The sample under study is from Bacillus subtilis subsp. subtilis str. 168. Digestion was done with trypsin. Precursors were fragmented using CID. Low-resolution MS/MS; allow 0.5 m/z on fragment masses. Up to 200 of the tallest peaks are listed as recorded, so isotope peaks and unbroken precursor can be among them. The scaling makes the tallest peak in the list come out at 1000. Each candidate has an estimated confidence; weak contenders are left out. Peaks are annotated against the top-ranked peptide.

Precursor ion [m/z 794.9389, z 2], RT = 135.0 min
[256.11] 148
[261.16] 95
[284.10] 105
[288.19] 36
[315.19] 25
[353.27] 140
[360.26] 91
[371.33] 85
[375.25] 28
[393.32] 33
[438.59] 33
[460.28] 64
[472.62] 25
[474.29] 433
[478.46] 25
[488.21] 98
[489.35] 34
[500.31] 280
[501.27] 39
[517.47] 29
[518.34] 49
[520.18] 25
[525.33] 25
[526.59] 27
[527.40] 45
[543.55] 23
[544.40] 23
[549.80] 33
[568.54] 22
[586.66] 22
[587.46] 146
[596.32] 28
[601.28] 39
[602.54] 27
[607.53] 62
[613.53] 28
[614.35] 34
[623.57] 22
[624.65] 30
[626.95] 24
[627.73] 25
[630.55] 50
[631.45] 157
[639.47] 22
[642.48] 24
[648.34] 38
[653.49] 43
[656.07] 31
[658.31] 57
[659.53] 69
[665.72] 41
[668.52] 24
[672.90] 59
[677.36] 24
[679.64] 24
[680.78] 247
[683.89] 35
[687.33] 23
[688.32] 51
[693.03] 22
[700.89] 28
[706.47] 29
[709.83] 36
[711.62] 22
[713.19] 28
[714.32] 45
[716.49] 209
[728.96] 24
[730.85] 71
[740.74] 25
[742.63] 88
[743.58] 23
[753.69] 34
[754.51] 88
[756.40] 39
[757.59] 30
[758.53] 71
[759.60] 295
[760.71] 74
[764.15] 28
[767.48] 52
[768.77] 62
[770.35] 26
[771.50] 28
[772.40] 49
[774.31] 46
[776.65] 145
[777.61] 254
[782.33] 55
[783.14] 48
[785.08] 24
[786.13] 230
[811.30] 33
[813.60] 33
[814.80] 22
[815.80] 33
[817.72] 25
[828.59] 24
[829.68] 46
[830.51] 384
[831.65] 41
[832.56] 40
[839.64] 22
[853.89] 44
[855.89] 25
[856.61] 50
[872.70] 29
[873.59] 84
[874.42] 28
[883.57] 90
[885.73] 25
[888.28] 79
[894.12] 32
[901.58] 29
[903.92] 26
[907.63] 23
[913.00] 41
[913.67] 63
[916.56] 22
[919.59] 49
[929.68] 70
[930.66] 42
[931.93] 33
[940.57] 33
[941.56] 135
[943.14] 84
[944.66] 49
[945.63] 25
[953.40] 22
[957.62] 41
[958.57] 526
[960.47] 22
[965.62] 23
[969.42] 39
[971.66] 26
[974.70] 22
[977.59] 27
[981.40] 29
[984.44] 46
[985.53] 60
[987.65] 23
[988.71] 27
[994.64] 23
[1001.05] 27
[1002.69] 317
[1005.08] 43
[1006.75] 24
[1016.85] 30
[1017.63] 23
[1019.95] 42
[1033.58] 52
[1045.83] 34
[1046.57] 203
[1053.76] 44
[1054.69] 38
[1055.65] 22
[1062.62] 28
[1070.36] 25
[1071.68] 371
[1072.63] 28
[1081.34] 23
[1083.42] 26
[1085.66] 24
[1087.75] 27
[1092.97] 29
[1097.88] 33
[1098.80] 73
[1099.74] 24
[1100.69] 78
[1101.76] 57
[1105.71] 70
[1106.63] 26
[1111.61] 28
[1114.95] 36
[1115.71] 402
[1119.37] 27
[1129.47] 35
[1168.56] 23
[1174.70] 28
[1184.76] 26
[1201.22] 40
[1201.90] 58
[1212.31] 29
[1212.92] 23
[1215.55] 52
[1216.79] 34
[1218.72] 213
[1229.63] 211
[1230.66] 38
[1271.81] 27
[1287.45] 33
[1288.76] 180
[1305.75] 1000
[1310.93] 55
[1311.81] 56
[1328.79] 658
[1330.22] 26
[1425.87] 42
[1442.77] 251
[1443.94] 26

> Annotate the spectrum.
261.16 y2+ | 360.26 y3+ | 474.29 y4+ | 587.46 y5+ | 716.49 y6+ | 830.51 y7+ | 958.57 y8+ | 1071.68 y9+ | 1218.72 y10+ | 1305.75 y11+ | 371.33 b3+ | 518.34 b4+ | 631.45 b5+ | 759.60 b6+ | 873.59 b7+ | 1002.69 b8+ | 1115.71 b9+ | 1229.63 b10+ | 1328.79 b11+ | 1442.77 b12+ | 940.57 y8-H2O+ | 941.56 y8-NH3+ | 1288.76 y11-NH3+ | 353.27 b3-H2O+ | 500.31 b4-H2O+ | 985.53 b8-NH3+ | 1311.81 b11-NH3+ | 786.13 precursor-H2O++ | 501.27 b4-H2O+ isotope | 760.71 b6+ isotope | 831.65 y7+ isotope | 874.42 b7+ isotope | 1072.63 y9+ isotope | 1230.66 b10+ isotope | 1443.94 b12+ isotope

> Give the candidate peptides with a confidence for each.
(cam)-LISFLQNELNVNK, fairly confident, 90%